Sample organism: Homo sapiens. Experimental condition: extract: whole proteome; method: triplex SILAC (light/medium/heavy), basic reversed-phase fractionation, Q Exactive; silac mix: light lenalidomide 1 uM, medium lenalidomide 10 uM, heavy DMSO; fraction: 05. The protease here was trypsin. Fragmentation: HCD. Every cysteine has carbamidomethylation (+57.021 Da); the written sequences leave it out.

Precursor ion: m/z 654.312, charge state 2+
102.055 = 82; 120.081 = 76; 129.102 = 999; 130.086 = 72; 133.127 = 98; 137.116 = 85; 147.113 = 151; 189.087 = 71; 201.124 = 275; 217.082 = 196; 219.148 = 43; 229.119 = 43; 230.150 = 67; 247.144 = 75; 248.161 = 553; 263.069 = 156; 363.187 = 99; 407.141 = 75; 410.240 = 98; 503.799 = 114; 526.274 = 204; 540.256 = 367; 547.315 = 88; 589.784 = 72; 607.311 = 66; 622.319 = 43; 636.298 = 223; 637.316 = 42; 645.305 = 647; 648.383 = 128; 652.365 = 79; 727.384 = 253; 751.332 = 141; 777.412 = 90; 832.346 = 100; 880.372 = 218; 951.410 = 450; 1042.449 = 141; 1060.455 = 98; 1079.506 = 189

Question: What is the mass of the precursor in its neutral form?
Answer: Evaluating 2 × (m/z − 1.00728) gives 1306.609 Da.

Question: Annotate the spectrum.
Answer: y1 +K (147.113), y2 +T (248.161), y3 +D (363.187), y5 +CI (636.298), y6 +D (751.332), y7 +E (880.372), y8 +A (951.410), y9 +K (1079.506), y9^2 (540.256), y10^2 +V (589.784), b2 +EV (229.119), b7 (832.346), b9 +ID (1060.455), y1-18 (129.102), y1-17 (130.086), y2-18 (230.150), b4-18 (410.240), b9-18 (1042.449), a1 (102.055), a2 (201.124), precursor-18^2 (645.305), internal-DT-28 (189.087), internal-DT (217.082)

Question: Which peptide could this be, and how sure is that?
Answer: EVKAEDCIDTK (prob. 0.99)

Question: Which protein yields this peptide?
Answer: Fanconi anemia group J protein (BRIP1, Q9BX63), residues 1184 to 1194.

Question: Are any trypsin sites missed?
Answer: 1 skipped, after K3.

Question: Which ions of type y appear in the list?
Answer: y1, y2, y3, y5, y6, y7, y8, y9 and y10.